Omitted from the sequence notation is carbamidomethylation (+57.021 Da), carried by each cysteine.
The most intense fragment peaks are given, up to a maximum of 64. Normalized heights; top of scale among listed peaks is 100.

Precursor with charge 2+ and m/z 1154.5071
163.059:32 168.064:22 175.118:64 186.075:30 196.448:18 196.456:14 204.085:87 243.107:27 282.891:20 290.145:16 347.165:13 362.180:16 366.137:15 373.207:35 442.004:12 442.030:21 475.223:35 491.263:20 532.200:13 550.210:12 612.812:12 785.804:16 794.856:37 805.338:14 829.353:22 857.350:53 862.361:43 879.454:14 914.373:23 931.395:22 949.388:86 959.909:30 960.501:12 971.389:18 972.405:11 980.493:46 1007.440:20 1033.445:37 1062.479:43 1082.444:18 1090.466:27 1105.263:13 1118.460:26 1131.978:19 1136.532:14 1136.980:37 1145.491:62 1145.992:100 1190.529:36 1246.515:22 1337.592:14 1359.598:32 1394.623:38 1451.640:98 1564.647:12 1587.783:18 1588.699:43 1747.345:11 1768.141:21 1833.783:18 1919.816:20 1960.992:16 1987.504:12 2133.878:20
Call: GANFGGTDHGGFQISGGSGEQGDR (confidence 99%)
Calculated mass: 2306.9901 Da
Precursor error: +4.2 ppm
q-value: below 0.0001
Protein: AHNAK nucleoprotein (AHNAK, A0A671VWS5)
Protein positions: 211-234
Measured neutral mass: 2307.000 Da
Order taken from the database: G1-A2, G6-D8, G17-E20
Fragment matches:
175.118 → y1
290.145 → y2
347.165 → y3
475.223 → y4
805.338 → y8
862.361 → y9
949.388 → y10
1062.479 → y11
1190.529 → y12
1337.592 → y13
1394.623 → y14
1451.640 → y15
1588.699 → y16
794.856 → y16^2
931.395 → y19^2
959.909 → y20^2
1033.445 → y21^2
1090.466 → y22^2
243.107 → b3
857.350 → b9
914.373 → b10
971.389 → b11
1118.460 → b12
1246.515 → b13
1359.598 → b14
1833.783 → b20
2133.878 → b23
972.405 → b21-H2O^2
829.353 → a9
1145.491 → precursor-H2O^2
1145.992 → precursor-NH3^2

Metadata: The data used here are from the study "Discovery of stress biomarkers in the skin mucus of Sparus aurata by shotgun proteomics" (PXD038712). The sample is from Sparus aurata. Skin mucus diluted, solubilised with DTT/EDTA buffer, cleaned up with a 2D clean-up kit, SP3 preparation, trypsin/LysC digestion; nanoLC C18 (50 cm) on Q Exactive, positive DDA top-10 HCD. The sample: material: skin mucus; treatment: hypoxia. The protease used was trypsin. MS instrument: Q Exactive.